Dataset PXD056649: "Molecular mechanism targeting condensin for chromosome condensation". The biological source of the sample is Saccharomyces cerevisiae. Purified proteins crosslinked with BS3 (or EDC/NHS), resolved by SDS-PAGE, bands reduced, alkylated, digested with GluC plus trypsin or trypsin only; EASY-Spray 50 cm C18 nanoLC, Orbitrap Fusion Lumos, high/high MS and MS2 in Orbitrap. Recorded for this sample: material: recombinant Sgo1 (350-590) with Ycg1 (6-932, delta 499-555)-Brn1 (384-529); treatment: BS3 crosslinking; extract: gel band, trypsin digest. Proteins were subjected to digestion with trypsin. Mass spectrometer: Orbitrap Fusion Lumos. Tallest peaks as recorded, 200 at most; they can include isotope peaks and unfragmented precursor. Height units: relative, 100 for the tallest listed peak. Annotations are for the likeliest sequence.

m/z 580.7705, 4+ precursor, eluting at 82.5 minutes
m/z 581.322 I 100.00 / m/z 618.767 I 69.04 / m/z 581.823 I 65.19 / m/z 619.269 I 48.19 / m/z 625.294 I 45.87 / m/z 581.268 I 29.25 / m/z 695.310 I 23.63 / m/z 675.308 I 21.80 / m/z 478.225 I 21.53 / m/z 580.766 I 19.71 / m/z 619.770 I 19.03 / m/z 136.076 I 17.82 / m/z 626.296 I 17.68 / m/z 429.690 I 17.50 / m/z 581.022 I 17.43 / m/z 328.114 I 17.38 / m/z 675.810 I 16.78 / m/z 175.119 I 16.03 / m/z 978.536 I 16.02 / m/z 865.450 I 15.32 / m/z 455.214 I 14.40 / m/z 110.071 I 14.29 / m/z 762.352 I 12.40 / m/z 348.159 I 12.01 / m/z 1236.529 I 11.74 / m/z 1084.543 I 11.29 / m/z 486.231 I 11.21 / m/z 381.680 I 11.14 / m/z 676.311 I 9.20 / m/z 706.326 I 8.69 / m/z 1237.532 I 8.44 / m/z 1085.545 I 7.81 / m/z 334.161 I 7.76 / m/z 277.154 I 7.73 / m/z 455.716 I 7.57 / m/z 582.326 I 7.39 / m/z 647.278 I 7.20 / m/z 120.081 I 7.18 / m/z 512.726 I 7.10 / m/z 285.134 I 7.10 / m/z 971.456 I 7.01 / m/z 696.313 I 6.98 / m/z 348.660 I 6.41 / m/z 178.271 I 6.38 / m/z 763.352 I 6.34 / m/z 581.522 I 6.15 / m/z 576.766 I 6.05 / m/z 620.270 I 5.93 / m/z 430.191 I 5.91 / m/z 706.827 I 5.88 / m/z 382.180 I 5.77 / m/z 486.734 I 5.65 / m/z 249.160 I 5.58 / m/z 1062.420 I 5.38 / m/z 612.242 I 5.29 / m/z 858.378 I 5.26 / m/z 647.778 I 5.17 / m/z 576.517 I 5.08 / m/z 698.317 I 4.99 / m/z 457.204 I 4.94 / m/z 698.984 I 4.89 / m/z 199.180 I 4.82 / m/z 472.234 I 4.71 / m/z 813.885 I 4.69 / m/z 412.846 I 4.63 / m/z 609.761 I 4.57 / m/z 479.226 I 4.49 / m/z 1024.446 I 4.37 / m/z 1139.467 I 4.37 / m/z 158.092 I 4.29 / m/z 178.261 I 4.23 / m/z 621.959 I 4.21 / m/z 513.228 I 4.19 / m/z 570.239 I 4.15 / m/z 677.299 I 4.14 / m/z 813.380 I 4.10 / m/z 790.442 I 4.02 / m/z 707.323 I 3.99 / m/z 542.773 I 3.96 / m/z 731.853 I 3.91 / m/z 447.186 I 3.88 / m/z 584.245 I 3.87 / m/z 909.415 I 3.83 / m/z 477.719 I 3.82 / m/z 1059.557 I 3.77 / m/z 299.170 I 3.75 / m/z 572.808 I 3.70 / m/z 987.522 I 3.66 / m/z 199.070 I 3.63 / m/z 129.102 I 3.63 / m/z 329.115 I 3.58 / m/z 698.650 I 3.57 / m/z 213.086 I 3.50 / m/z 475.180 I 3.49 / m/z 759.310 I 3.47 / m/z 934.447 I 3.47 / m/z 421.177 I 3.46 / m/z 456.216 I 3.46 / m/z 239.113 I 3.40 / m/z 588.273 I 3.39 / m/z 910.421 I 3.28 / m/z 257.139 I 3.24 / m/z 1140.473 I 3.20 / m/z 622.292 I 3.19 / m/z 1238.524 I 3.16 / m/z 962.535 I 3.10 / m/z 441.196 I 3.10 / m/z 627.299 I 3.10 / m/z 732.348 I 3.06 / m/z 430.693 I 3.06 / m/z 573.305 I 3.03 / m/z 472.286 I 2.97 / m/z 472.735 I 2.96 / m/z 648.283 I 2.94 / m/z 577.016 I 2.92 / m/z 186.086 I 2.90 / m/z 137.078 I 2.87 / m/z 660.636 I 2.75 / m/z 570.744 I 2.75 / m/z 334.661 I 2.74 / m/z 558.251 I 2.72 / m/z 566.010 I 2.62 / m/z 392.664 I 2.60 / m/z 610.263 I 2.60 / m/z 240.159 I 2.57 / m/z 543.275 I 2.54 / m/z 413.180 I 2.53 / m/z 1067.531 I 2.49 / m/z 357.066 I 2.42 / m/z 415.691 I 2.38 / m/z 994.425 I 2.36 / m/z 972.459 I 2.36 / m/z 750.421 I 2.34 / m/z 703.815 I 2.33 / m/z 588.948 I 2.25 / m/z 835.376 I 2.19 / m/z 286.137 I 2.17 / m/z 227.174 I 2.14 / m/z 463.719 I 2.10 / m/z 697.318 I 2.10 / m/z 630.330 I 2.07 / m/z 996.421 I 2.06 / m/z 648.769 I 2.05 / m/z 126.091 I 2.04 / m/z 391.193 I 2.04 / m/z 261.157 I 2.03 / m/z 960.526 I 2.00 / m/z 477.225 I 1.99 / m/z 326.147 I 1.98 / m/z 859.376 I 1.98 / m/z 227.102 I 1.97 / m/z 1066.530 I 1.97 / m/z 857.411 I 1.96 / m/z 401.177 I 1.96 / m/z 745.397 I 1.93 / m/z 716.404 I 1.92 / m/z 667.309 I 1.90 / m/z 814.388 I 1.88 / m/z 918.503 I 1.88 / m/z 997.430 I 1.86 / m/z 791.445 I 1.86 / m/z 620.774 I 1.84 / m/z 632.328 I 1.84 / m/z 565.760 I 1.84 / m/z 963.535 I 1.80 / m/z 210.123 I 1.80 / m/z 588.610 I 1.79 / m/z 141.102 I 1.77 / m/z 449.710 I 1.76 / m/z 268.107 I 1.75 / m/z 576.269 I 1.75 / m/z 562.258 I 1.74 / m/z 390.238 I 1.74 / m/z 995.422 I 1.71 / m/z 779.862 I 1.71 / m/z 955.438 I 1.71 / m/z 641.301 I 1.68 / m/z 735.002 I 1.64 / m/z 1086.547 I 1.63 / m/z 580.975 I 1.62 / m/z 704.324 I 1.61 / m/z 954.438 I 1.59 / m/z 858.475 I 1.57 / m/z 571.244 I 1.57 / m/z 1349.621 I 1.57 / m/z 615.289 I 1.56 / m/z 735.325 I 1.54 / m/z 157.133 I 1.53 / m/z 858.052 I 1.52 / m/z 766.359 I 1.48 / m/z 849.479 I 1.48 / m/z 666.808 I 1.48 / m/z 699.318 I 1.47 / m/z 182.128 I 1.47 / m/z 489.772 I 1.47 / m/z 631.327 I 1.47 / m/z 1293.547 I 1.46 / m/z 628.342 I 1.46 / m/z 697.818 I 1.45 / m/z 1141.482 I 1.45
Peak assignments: y8 971.456, b7 762.352, b7++ 381.680, b8 909.415, b8++ 455.214, b9 1024.446, b9++ 512.726, b10++ 562.258, b12 1349.621, b12++ 675.308, y4-H2O 456.216, y4-NH3 457.204, y8-NH3 954.438, p-H2O++++ 576.269, p-NH3++++ 576.517, p++++ 580.766, imm. F 120.081, b7++ isotope 382.180, b8++ isotope 455.716, b9++ isotope 513.228, p-NH3++++ isotope 576.766, p-NH3++++ 2nd isotope 577.016, p++++ isotope 581.022, p++++ 2nd isotope 581.268, p++++ 3rd isotope 581.522, b12++ isotope 675.810, b12++ 2nd isotope 676.311, b7 isotope 763.352, b8 isotope 910.421, y8-NH3 isotope 955.438, y8 isotope 972.459
Plausible peptides:
  SSSWRSAFDVPEWVDPNVQN, probability 0.45